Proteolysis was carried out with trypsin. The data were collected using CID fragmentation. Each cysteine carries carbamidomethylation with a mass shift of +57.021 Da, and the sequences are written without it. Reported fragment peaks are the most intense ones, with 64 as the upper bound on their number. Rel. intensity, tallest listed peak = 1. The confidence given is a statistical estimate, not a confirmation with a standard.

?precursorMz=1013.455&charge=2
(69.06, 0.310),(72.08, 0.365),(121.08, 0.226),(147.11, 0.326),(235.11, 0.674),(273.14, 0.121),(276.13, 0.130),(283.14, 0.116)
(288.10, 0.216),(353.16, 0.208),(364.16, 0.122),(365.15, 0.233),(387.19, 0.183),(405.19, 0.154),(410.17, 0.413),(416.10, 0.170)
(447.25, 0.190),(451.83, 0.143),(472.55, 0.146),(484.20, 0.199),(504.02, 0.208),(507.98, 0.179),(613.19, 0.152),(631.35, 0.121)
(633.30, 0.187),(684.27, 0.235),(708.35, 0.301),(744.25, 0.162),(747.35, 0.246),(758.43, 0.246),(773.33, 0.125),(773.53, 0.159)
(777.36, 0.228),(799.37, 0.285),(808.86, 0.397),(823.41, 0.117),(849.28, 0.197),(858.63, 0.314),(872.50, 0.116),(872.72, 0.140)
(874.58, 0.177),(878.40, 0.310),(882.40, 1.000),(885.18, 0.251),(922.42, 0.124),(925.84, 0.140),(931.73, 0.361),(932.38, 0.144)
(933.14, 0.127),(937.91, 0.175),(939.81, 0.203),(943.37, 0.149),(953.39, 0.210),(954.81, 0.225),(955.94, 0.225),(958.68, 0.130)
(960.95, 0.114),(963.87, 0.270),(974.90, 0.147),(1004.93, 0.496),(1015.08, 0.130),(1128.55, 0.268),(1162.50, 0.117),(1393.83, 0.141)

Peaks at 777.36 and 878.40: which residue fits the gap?
Observed difference: 101.04. Matching residue: threonine (T). Residue mass: 101.05.

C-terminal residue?
Lysine [K].

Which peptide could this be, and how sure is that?
1. DFFSGETNHITGSDLEEK (almost certain)

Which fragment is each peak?
y16^2	882.40
a2	235.11
precursor-NH3^2	1004.93
b3	410.17
y15^2	808.86
y1	147.11
y8	878.40
y10	1128.55
y7	777.36
y17^2	955.94
y5	633.30
y3-H2O	387.19
y3	405.19

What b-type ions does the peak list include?
b3.

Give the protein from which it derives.
Small ribosomal subunit protein uS13 (rps13P, I3R8A9), residues 96 to 113.

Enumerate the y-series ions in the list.
y1, y3, y5, y7, y8, y10, y15, y16 and y17.

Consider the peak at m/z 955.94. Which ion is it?
m/z: 955.94 | Ion: y17^2 | Description: the last 17 residues (FFSGETNHITGSDLEEK), charge 2+